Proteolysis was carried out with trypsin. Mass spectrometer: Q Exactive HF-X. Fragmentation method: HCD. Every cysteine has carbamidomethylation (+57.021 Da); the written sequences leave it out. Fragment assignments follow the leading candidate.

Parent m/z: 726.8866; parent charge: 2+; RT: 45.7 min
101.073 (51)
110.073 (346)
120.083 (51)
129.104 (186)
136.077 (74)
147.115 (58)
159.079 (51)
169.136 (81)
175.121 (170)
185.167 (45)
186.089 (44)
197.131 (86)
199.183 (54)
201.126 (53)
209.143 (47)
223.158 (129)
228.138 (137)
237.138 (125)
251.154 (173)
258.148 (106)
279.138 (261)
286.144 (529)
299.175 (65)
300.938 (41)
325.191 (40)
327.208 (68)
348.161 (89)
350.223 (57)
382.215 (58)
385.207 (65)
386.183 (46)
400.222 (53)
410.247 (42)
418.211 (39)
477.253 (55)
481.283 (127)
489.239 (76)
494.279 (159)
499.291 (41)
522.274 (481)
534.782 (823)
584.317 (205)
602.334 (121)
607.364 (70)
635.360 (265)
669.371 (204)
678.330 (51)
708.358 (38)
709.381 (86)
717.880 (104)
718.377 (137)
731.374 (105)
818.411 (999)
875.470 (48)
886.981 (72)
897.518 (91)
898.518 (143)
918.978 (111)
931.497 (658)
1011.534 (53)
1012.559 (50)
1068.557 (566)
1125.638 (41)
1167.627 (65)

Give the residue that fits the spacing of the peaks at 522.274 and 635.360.
The observed gap, 113.086, agrees with the residue mass of leucine or isoleucine (L/I), 113.084.

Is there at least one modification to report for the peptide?
Negative.

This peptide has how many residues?
13 residues long.

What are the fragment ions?
110.073 -> imm H, 175.121 -> y1, 186.089 -> int. AN, 201.126 -> int. IS, 209.143 -> int. VH-CO, 223.158 -> int. HI-CO, 237.138 -> int. VH, 251.154 -> int. HI, 258.148 -> a3, 286.144 -> b3, 299.175 -> int. LAN, 350.223 -> int. LVH, 418.211 -> y3, 494.279 -> a5, 522.274 -> b5, 534.782 -> y9^2, 584.317 -> y10^2, 602.334 -> y5, 607.364 -> a6, 635.360 -> b6, 669.371 -> y12^2, 717.880 -> p-H2O^2, 718.377 -> p-NH3^2, 731.374 -> y6, 818.411 -> y7, 931.497 -> y8, 1068.557 -> y9, 1167.627 -> y10

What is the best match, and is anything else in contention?
DGLVHISELANER
How sure: very high